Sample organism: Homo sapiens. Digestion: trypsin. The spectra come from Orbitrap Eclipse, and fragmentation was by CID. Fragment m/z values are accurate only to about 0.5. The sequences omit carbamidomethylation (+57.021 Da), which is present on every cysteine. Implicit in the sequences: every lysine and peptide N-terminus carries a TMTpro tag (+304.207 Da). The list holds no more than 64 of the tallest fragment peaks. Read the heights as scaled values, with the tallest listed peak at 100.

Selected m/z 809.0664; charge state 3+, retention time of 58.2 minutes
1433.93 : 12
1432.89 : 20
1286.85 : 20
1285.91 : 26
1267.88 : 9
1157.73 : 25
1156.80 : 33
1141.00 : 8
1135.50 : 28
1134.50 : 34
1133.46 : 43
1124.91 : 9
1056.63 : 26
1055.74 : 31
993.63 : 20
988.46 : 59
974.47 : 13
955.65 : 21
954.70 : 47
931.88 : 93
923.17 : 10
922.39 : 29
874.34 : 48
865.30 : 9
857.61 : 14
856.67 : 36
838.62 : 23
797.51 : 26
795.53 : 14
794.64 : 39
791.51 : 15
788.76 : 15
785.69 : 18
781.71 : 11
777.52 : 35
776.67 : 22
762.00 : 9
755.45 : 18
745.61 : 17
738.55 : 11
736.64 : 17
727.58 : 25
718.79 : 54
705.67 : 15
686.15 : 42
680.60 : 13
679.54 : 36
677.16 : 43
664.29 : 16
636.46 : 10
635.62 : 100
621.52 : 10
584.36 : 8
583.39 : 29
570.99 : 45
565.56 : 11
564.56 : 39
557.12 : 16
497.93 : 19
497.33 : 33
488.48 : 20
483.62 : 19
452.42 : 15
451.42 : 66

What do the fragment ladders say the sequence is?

Precursor at m/z 809.0664 and 3+, hence neutral mass 2424.177 Da.

y ladder, read from the C-terminal end, beginning with water plus a proton (19.018):
y1 451.42: +432.40 = K(+304.21)
y2 564.56: +113.14 = L/I
y3 679.54: +114.98 = D
y4 794.64: +115.10 = D
y5 954.70: +160.06 = C(+57.02)
y6 1055.74: +101.04 = T
y7 1156.80: +101.06 = T
y8 1285.91: +129.11 = E
y9 1432.89: +146.98 = F
Step from the last y ion to MH+: 992.29 = a gap, not read here

b fragments, read from the N-terminus, starting with one proton (1.007):
b2 583.39: +582.38 = maybe D + Y, or F + M, or M + M(+15.99), after taking off the terminal +304.21; order not shown
b4 755.45: +172.06 = maybe A + T, or D + G; order not shown
b5 856.67: +101.22 = T
b6 993.63: +136.96 = H

These singly charged ions give only part of the sequence: [gap 582.38][gap 172.06]THFETTCDDLK. Leu and Ile weigh the same, so both are written L.

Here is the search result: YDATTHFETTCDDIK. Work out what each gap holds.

582.38 Da is [+304.2071]-YD, whose residues add up to 582.297.
172.06 Da is AT, whose residues add up to 172.085.
Its calculated mass is 2424.176 Da, and the precursor gives 2424.177.

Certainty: high
Interpreted peaks: 451.42 -> y1 | 452.42 -> y1 13C | 497.33 -> b6^2 | 564.56 -> y2 | 565.56 -> y2 13C | 570.99 -> b7^2 | 583.39 -> b2 | 584.36 -> b2 13C | 635.62 -> b8^2 | 677.16 -> b9-H2O^2 | 679.54 -> y3 | 680.60 -> y3 13C | 686.15 -> b9^2 | 727.58 -> a4 or b10-H2O^2 | 736.64 -> b10^2 | 755.45 -> b4 | 776.67 -> y4-H2O or y10-H2O^2 | 785.69 -> y10^2 | 794.64 -> y4 | 795.53 -> y4 13C | 838.62 -> b5-H2O | 856.67 -> b5 | 857.61 -> b5 13C | 865.30 -> b12-H2O^2 | 874.34 -> b12^2 | 922.39 -> y13^2 | 931.88 -> b13^2 | 954.70 -> y5 | 955.65 -> y5 13C | 993.63 -> b6 | 1055.74 -> y6 | 1156.80 -> y7 | 1157.73 -> y7 13C | 1285.91 -> y8 | 1286.85 -> y8 13C | 1432.89 -> y9 | 1433.93 -> y9 13C